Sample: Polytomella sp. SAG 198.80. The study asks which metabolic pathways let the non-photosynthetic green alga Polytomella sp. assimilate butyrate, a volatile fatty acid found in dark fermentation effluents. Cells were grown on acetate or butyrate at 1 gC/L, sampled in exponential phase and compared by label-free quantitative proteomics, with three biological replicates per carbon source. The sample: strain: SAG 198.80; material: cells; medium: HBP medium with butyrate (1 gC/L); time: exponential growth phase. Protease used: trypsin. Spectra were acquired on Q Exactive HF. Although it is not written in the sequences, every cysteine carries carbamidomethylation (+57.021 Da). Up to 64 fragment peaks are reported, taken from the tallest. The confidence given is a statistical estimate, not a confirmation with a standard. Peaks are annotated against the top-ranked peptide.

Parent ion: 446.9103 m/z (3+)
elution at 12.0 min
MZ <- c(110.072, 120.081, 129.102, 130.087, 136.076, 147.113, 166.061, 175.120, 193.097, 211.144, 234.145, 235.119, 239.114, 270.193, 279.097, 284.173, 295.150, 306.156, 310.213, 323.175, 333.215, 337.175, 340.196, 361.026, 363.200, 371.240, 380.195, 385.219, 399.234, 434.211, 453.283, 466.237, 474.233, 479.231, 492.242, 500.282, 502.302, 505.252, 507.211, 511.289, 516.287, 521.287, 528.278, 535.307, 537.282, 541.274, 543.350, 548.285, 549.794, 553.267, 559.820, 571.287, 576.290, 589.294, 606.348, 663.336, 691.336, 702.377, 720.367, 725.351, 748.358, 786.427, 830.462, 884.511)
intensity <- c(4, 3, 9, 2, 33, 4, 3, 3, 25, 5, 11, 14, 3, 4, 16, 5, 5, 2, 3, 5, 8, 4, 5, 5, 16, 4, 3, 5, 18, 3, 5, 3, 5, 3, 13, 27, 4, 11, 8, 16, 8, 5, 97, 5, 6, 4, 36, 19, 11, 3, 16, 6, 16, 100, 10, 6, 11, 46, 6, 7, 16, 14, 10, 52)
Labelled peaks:
| m/z | ion |
|---|---|
| 147.113 | y1 +K |
| 234.145 | y2 +S |
| 333.215 | y3 +V |
| 543.350 | y5 +PL |
| 884.511 | y9 |
| 511.289 | y10²⁺ +H |
| 559.820 | y11²⁺ +P |
| 129.102 | y1-H2O |
| 130.087 | y1-NH3 |
| 193.097 | a2 |
| 306.156 | PHA internal |
| 310.213 | PLV internal |
| 434.211 | PHAQ internal |
| 505.252 | PHAQA internal |
| 576.290 | PHAQAA internal |
| 110.072 | imm(H) |
| 136.076 | imm(Y) |
Putative IDs:
1. GYPHAQAAPLVSK - 99%
Chemical formula: C61H95N17O17 | Explained intensity: 30% | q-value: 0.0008 | Source protein: Long-chain-fatty-acid--CoA ligase (PPAR00522_LOCUS1212, A0A7S0UJY6) | Position in protein: 362-374 | Precursor neutral mass: 1337.709 Da | Stretches of unproven order: G1-Y2, A5-A8, P9-L10